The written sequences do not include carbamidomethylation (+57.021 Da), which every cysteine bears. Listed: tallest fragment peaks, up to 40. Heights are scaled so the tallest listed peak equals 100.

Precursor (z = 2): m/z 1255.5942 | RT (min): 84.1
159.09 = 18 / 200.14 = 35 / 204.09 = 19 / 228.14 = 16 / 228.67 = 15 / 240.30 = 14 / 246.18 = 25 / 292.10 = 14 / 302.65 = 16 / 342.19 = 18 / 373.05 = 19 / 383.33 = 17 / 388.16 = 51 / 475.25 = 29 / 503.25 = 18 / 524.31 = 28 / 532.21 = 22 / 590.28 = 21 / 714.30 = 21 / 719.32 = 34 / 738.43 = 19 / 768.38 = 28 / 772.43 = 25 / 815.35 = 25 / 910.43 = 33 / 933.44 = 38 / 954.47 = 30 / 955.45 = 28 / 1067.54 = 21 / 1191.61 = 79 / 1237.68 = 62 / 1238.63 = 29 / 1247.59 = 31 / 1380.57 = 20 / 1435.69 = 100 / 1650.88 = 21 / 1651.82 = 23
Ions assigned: W immonium at 159.09 | a2 at 200.14 | b2 at 228.14 | y2 at 246.18 | b3 at 388.16 | y4 at 475.25 | internal PLYE at 503.25 | y5 at 590.28 | b6-H2O at 714.30 | y6 at 719.32 | y8 at 933.44 | y12 at 1435.69
Peptide call: NICWGTQSKPLYETIEDNDVK
Posterior probability: 90%
Modified residues: only the fixed ones | Molecular formula: C109H168N28O38S | Matched intensity: 38% | Cleavages seen: 8 of 20 | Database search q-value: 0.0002 | From protein: Large ribosomal subunit protein mL65 (MRPS30, Q9NP92) | Order not fixed by the main ion series: N1-I2, W4-K9, P10-E13, T14-I15, N18-D19, V20-K21

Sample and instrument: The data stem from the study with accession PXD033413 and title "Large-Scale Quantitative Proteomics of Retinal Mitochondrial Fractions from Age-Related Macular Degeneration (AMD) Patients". Sample organism: Homo sapiens. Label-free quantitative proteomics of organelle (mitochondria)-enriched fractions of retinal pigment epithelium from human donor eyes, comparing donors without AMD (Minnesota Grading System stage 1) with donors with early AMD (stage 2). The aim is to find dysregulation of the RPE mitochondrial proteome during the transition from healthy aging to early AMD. Recorded for this sample: material: retinal pigment epithelium, organelle-enriched fraction; clinical group: no AMD (Minnesota Grading System stage 1). The protease here was trypsin. MS used: Orbitrap Fusion Lumos.